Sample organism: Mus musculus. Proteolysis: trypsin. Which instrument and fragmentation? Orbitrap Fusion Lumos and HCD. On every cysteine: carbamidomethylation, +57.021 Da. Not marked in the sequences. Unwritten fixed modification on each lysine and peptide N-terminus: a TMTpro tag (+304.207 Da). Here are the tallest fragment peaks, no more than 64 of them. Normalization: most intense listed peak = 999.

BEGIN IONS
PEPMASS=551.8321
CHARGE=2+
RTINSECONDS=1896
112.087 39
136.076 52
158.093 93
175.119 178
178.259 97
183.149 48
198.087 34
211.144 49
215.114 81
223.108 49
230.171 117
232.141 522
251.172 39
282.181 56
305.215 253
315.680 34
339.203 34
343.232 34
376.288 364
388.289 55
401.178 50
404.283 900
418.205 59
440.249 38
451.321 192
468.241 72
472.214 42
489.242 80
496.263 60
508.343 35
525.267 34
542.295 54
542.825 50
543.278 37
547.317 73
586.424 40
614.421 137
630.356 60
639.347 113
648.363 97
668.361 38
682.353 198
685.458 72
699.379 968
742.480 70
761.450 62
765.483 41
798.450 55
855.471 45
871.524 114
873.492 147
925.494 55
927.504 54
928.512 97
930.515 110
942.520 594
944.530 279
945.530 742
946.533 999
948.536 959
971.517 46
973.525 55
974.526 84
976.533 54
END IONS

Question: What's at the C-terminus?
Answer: Arginine (R)

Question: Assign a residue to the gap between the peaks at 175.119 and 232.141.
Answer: Observed 57.022, residue mass 57.021, matched to glycine (G).

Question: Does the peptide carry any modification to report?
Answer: No, none.

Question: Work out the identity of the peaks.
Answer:
y1+ 175.119
y2+ 232.141
y4+ 418.205
y5+ 489.242
y7+ 699.379
b1+ 404.283
b3+ 614.421
b4+ 685.458
b5+ 742.480
b6+ 871.524
y1-NH3+ 158.093
y2-NH3+ 215.114
y4-NH3+ 401.178
y5-NH3+ 472.214
y7-NH3+ 682.353
a1+ 376.288
a3+ 586.424
p-H2O++ 542.825
int PLA 282.181
int PLAG 339.203
int PLAGEG 525.267
immonium R-NH3 112.087
tag ion 305.215

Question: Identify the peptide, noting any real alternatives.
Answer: VPLAGEGR, firm
Further peaks fit a co-eluting peptide: GNATLQSQVK/3 at m/z 552.00, with y1+ 451.321, b3+ 547.317, b4+ 648.363, b5+ 761.450, y4+ 765.483, b7+ 976.533